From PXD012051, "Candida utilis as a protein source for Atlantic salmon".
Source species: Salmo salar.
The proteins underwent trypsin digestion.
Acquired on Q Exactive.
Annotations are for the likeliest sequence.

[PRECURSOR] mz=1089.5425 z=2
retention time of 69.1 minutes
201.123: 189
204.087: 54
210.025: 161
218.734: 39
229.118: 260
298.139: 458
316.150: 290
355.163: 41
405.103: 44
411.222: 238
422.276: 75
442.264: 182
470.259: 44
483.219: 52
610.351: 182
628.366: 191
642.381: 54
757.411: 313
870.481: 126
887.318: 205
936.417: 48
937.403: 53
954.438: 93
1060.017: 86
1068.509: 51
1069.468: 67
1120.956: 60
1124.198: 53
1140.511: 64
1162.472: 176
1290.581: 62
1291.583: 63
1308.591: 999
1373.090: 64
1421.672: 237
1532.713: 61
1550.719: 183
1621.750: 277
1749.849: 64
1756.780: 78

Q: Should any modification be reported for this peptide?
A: Yes. Modification list: carbamidomethylation on C14.

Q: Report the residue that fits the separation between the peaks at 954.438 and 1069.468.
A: Between the peaks lies a gap of 115.030, matching aspartate (D), for which the residue mass is 115.027.

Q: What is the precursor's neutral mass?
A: Mass (neutral) 2177.070 Da, computed as (m/z − 1.00728) × 2.

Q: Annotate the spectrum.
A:
mz,ion
422.276,y3
954.438,y7
1069.468,y8
1308.591,y11
1421.672,y12
1550.719,y13
1621.750,y14
1749.849,y15
229.118,b2
316.150,b3
628.366,b6
757.411,b7
936.417,y7-H2O
937.403,y7-NH3
1290.581,y11-H2O
1532.713,y13-H2O
298.139,b3-H2O
411.222,b4-H2O
610.351,b6-H2O
201.123,a2
355.163,internal-PAAD
442.264,internal-LKAE
483.219,internal-PAADQ
1291.583,y11-H2O 13C

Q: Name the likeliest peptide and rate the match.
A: DLSLKAELPAADQC(cam)EDFKK - 99%

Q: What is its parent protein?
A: Albumin 1 (alb1, P21848), residues 129 to 147; it is shared, with other genes numbering 1.